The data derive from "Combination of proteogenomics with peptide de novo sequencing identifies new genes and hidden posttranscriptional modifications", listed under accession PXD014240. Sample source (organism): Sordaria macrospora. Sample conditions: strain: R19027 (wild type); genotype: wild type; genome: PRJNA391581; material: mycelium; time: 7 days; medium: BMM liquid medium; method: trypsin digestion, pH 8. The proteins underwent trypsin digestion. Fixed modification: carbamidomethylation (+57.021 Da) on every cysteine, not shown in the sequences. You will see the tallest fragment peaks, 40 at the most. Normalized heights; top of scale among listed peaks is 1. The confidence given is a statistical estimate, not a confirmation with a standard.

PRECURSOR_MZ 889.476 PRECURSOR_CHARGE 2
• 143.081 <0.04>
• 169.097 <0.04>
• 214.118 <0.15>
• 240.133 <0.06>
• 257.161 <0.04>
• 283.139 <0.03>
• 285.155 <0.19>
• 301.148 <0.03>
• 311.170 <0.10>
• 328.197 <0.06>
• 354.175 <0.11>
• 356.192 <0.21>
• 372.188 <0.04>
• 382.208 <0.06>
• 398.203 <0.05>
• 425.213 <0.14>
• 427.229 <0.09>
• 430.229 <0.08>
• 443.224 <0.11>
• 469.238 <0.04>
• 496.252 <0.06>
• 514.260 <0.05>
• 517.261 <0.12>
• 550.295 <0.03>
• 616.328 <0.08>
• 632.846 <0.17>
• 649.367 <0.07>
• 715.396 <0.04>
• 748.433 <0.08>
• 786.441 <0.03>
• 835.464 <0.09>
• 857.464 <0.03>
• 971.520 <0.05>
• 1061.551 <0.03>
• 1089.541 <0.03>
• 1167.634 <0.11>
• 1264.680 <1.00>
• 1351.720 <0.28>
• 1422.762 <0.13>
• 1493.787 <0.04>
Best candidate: AAAAAASPPVNAAVVSPEGK
Probability: 0.99
Other contenders: none in contention
Mods: none
Formula: C77H128N22O26
Bond coverage: 13 of 19
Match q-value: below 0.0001
Source protein: Fe2OG dioxygenase domain-containing protein (SMACR_05760, A0A8S8ZJZ9)
Position in protein: 369-388
Measured neutral mass: 1776.937 Da
Residues the ladder does not order: P9-V10, P17-K20
What each peak is: 143.081 (b2+); 214.118 (b3+); 257.161 (a4+); 285.155 (b4+); 301.148 (internal AAAS); 311.170 (internal PVN); 328.197 (a5+); 356.192 (b5+); 382.208 (internal PVNA); 427.229 (b6+); 430.229 (y4+); 496.252 (b7-H2O+); 514.260 (b7+); 517.261 (y5+); 550.295 (internal PPVNAA); 616.328 (y6+); 632.846 (y13++); 715.396 (y7+); 857.464 (y9+); 971.520 (y10+); 1167.634 (y12+); 1264.680 (y13+); 1351.720 (y14+); 1422.762 (y15+); 1493.787 (y16+)